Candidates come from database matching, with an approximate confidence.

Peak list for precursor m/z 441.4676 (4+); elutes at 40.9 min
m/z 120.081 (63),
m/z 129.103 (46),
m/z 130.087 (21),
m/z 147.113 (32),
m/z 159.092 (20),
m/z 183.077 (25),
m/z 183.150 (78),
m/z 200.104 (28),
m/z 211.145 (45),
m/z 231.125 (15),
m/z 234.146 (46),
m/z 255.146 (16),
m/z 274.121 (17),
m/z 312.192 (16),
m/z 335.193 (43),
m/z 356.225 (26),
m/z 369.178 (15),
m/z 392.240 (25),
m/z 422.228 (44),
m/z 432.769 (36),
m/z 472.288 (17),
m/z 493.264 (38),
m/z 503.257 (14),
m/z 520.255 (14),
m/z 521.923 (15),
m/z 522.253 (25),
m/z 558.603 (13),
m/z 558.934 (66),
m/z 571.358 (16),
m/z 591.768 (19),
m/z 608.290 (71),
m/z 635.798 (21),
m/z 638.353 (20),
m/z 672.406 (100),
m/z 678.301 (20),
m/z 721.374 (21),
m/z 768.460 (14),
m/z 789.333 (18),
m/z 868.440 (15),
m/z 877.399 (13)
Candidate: AQDWEKHFLDASTSK
Assignment confidence: near certain, 99%
Theoretical neutral mass: 1761.8322 Da; Error: +5.1 ppm; Protein: Calreticulin-3 (CALR3, Q96L12); Taxon: Homo sapiens
Fragment annotation:
* 120.081 = imm(F)
* 129.103 = y1-H2O
* 130.087 = y1-NH3
* 147.113 = y1
* 183.077 = b2-NH3
* 200.104 = b2
* 234.146 = y2
* 335.193 = y3
* 422.228 = y4
* 493.264 = y5
* 503.257 = y9 2+
* 521.923 = y13 3+
* 522.253 = y13 3+ M+1
* 608.290 = y6
* 635.798 = b10 2+
* 721.374 = y7
* 868.440 = y8
* 877.399 = b7-H2O

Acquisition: The sample was prepared from Homo sapiens. Digestion was done with trypsin. Fragmentation method: HCD.